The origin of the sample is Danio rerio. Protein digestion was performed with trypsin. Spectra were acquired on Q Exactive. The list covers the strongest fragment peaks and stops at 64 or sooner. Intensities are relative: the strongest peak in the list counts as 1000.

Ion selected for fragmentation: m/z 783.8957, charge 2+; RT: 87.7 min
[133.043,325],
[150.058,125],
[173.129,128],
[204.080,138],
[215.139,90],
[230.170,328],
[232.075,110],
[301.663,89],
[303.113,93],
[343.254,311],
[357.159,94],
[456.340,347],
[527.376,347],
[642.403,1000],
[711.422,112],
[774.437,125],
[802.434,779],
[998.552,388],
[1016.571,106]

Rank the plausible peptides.
[TMT6plex]-LLADC[Carbamidomethyl]ITVC[Carbamidomethyl]AAM - 99%

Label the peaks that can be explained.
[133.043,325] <imm C(cam)>,
[150.058,125] <y1>,
[173.129,128] <?>,
[204.080,138] <int C[Carbamidomethyl]A-CO>,
[215.139,90] <int IT>,
[230.170,328] <whole tag>,
[232.075,110] <int C[Carbamidomethyl]A>,
[301.663,89] <?>,
[303.113,93] <int C[Carbamidomethyl]AA>,
[343.254,311] <b1>,
[357.159,94] <?>,
[456.340,347] <b2>,
[527.376,347] <b3>,
[642.403,1000] <b4>,
[711.422,112] <?>,
[774.437,125] <a5>,
[802.434,779] <b5>,
[998.552,388] <b7-H2O>,
[1016.571,106] <b7>

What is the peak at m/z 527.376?
m/z 527.376 is identified as b3, representing the first 3 residues (LLA), charge 1+.